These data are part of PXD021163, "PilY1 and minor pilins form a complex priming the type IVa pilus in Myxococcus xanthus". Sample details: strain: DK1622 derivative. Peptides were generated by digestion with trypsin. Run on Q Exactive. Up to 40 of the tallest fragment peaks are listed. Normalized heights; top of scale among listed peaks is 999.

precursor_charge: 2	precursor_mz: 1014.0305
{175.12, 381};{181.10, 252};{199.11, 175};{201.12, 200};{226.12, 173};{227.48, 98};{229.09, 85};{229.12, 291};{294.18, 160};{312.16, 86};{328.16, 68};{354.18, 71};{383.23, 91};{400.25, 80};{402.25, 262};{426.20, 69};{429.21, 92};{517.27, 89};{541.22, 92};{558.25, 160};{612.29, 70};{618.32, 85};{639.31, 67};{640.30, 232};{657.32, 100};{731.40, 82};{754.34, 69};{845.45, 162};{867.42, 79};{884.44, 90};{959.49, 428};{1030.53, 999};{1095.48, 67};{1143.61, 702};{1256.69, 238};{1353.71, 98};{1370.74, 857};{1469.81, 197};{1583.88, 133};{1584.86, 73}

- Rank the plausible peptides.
  DLTNNVNLLANNLTDQVR, 99%

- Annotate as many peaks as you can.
  175.12 y1+
201.12 a2+
229.09 internal-NN
229.12 b2+
312.16 b3-H2O+
328.16 internal-NNV
402.25 y3+
426.20 b4-H2O+
429.21 internal-TNNV
517.27 y4+
541.22 b5-NH3+
558.25 b5+
618.32 y5+
639.31 b6-H2O+
640.30 b6-NH3+
657.32 b6+
731.40 y6+
754.34 b7-NH3+
845.45 y7+
867.42 b8-NH3+
959.49 y8+
1030.53 y9+
1143.61 y10+
1256.69 y11+
1353.71 y12-NH3+
1370.74 y12+
1469.81 y13+

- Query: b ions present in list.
  b2, b5 and b6.

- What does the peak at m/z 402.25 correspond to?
  Assignment for m/z 402.25: y3+, i.e. the last 3 residues (QVR), charge 1+.